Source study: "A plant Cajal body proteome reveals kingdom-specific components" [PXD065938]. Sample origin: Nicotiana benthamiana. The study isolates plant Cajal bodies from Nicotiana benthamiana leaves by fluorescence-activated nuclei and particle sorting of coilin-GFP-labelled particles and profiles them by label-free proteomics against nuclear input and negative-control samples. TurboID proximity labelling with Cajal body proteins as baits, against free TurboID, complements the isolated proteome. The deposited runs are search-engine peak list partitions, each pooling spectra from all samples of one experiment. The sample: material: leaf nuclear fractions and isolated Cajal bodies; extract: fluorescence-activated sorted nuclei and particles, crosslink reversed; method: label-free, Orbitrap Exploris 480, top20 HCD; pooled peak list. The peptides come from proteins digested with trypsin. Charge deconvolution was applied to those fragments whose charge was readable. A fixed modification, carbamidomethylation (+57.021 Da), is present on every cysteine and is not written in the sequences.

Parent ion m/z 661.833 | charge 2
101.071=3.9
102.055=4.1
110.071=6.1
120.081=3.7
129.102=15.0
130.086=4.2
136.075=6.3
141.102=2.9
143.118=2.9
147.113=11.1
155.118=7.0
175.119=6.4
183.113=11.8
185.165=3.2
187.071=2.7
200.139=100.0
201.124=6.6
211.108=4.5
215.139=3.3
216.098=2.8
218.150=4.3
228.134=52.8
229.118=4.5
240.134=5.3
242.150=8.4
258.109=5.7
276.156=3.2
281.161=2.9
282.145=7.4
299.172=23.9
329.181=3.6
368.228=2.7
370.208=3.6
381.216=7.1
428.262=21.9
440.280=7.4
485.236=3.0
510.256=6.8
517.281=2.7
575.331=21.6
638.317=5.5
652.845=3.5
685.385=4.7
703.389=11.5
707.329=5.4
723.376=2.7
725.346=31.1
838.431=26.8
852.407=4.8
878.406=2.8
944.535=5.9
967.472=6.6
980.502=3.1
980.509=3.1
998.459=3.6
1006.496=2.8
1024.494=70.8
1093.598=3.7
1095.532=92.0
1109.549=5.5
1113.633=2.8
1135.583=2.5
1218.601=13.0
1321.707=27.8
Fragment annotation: 147.11 y1; 218.15 y2; 381.22 y3; 510.26 y4; 638.32 y5; 725.35 y6; 838.43 y7; 967.47 y8; 1024.49 y9; 1095.53 y10; 228.13 b2; 299.17 b3; 485.24 b5; 129.10 y1-H2O; 130.09 y1-NH3; 201.12 y2-NH3; 707.33 y6-H2O; 211.11 b2-NH3; 281.16 b3-H2O; 282.15 b3-NH3; 200.14 a2; 187.07 internal GE; 216.10 internal SQ; 242.15 internal LAG; 258.11 internal QE; 329.18 internal ISQ; 101.07 immonium Q; 102.06 immonium E; 136.08 immonium Y
What it could be:
* NLAGEISQEYAK (99%)
Modifications: none; Calculated mass: 1321.6514 Da; Intensity explained: 70%; Bond coverage: 10 of 11; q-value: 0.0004